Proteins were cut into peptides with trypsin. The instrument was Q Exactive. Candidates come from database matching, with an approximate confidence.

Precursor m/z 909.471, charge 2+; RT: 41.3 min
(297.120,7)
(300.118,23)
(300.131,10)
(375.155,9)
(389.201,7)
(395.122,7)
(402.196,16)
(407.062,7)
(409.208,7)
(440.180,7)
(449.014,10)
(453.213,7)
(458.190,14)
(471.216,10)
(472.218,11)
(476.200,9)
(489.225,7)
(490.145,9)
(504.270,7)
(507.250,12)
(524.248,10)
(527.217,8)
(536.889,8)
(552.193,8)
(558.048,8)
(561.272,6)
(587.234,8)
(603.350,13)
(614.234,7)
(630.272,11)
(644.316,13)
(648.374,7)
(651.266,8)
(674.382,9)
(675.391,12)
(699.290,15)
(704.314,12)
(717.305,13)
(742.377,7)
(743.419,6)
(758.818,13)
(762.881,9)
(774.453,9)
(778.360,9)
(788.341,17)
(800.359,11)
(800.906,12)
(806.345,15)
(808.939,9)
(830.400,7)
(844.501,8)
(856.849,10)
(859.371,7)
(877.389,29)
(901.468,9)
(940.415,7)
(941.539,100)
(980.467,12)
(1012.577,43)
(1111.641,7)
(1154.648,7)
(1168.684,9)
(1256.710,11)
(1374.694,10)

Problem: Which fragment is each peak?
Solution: 504.27 is y4, 603.35 is y5 +V, 674.38 is y6 +A, 844.50 is y8 +AV, 941.54 is y9 +P, 1012.58 is y10 +A, 1111.64 is y11 +V, 1168.68 is y12 +G, 476.20 is b5, 806.35 is b9, 877.39 is b10 +A, 742.38 is y16-NH3^2, 300.12 is b3-H2O, 458.19 is b5-H2O, 788.34 is b9-H2O, 859.37 is b10-H2O, 778.36 is a9

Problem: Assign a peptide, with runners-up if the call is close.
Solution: TSEASSSGVAPAVAVDTLR - 0.99